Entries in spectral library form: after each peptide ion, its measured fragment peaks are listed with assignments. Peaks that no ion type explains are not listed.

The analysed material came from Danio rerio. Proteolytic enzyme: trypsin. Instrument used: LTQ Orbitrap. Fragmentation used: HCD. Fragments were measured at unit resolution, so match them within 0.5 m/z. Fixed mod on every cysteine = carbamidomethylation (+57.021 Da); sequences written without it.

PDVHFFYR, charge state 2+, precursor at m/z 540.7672
136.14 = 37.3 imm(Y)
175.19 = 25.9 y1
185.12 = 19.6 a2
213.09 = 67.5 b2
284.27 = 13.9 a3
312.20 = 24.5 b3
385.37 = 72.5 y5(2+)
421.17 = 14.8 a4
434.83 = 59.4 y6(2+)
449.27 = 17.4 b4
485.27 = 36.3 y3
492.48 = 30.0 y7(2+)
531.79 = 22.5 parent-18(2+)
632.32 = 100.0 y4
633.30 = 31.3 y4 13C
769.34 = 71.6 y5
770.31 = 31.4 y5 13C
868.42 = 26.0 y6
869.42 = 12.9 y6 13C
983.44 = 33.9 y7
984.43 = 17.7 y7 13C
Reliability: 99%

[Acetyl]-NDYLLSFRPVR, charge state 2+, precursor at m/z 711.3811
136.09 = 10.1 imm(Y)
175.12 = 18.8 y1
244.13 = 3.4 a2
254.09 = 4.3 b2-18
272.20 = 10.2 b2
371.18 = 8.0 y3
417.06 = 7.2 b3-18
435.15 = 15.6 b3
548.20 = 5.0 b4
575.93 = 100.0 y9(2+)
702.59 = 80.1 parent-18(2+)
857.43 = 17.8 y7-17
858.41 = 5.7 y7-17 13C
874.53 = 3.7 y7
970.51 = 9.9 y8-17
987.62 = 4.0 y8
1133.71 = 4.0 y9-17
1247.65 = 8.0 b10
Reliability: 85%

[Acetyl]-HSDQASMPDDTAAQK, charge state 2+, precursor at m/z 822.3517
129.11 = 12.9 y1-18
152.11 = 20.8 a1
180.16 = 6.8 b1
257.35 = 6.6 y2-18
258.11 = 9.9 y2-17
267.10 = 8.4 b2
275.18 = 18.0 y2
328.13 = 8.9 y3-18
668.26 = 20.6 b6
799.22 = 19.3 b7
813.55 = 100.0 parent-18(2+)
845.48 = 21.2 y8
1063.57 = 6.9 y10
1134.55 = 11.1 y11
1262.53 = 7.1 y12
Reliability: 85%